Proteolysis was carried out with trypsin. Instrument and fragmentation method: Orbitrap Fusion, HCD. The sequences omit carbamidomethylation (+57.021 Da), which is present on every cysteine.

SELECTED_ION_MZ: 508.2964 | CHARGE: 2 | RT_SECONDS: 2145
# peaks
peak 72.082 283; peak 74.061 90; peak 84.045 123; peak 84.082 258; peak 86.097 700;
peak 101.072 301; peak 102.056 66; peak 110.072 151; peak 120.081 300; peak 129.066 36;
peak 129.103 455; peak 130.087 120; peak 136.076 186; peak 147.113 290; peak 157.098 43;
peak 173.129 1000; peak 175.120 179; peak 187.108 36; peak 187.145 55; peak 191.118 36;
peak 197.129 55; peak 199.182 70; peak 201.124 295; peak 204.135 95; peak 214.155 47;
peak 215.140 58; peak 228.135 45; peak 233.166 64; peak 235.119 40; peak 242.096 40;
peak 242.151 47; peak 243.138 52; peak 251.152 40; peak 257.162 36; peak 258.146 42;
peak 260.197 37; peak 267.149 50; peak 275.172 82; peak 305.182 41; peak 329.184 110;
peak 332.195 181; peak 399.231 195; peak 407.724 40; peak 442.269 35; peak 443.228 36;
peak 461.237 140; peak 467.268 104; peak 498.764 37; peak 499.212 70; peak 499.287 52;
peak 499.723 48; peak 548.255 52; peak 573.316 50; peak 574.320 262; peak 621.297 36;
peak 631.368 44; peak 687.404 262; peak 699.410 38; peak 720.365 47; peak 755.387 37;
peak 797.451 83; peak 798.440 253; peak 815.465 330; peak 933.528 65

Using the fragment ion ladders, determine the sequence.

Converting the precursor at m/z 508.2964 (2+) to neutral mass gives 1014.578 Da.

y ions in order from the C-terminus, measured from water plus a proton (19.018):
y1 147.113: +128.095 = K
y2 275.172: +128.059 = Q
y3 332.195: +57.023 = G
y4 461.237: +129.042 = E
y5 574.320: +113.083 = L/I
y6 687.404: +113.084 = L/I
y7 815.465: +128.061 = Q
From the last y ion to the intact peptide (MH+): 200.12 = a gap consistent with L/I + S, or T + V

Take a proton (1.007) as the start and read the b series from the N-terminus:
b2 201.124: +200.117 = a gap consistent with L/I + S, or T + V
b3 329.184: +128.060 = Q
b4 442.269: +113.085 = L/I

Sequence with mass gaps: <gap 200.117>QLLEGQK. Any L could be I.

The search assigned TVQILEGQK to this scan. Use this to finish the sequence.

TV accounts for the 200.117 gap (calc. 200.116).
The peptide's calculated mass is 1014.571 Da.

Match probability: 99%
Fragment matches: 72.082 (imm(V)), 74.061 (a1), 84.045 (imm(E-H2O)), 84.082 (imm(K-NH3)), 86.097 (imm(L/I)), 101.072 (imm(Q)), 102.056 (imm(E)), 129.103 (y1-H2O), 130.087 (y1-NH3), 147.113 (y1), 173.129 (a2), 201.124 (b2), 214.155 (int. QI-CO), 228.135 (int. VQ), 242.151 (int. QI), 257.162 (y2-H2O), 258.146 (y2-NH3), 275.172 (y2), 329.184 (b3), 332.195 (y3), 399.231 (y7-H2O^2), 442.269 (b4), 443.228 (y4-H2O), 461.237 (y4), 499.287 (prec-H2O^2), 574.320 (y5), 687.404 (y6), 797.451 (y7-H2O), 798.440 (y7-NH3), 815.465 (y7)